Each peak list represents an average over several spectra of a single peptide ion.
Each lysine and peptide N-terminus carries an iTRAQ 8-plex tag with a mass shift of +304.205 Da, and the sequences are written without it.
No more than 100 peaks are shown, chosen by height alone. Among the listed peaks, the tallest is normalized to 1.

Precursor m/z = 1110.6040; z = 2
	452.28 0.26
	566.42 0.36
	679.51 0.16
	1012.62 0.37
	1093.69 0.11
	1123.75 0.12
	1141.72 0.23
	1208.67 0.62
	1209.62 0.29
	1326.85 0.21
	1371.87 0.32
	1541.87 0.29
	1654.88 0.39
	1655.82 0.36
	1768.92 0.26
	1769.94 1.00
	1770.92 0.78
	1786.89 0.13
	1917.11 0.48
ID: FNAEEAIEYGLIDK
Certainty: 99%
Mods: only the fixed ones; Molecular formula: C87[13C]14H158N22[15N]2O31; Intensity explained: 81%; Bonds covered: 6 of 13; Source protein: ATP-dependent Clp protease proteolytic subunit-related protein 2, chloroplastic (CLPR2, Q9XJ36); Location: 245-258; Residues whose order the peaks leave open: N2-I7, G10-L11, I12-D13
Marked peaks: 452.28 b1 | 566.42 y2 or b2 | 679.51 y3 | 1012.62 y6 | 1123.75 y7-H2O | 1141.72 y7 | 1208.67 b8 | 1209.62 b8 isotope | 1371.87 b9 | 1541.87 b11 | 1654.88 y12 or b12 | 1768.92 y13 | 1769.94 b13 | 1770.92 b13 isotope

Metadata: Derived from Arabidopsis thaliana. The fragments were produced by CID. Fragment tolerance: 0.5 m/z.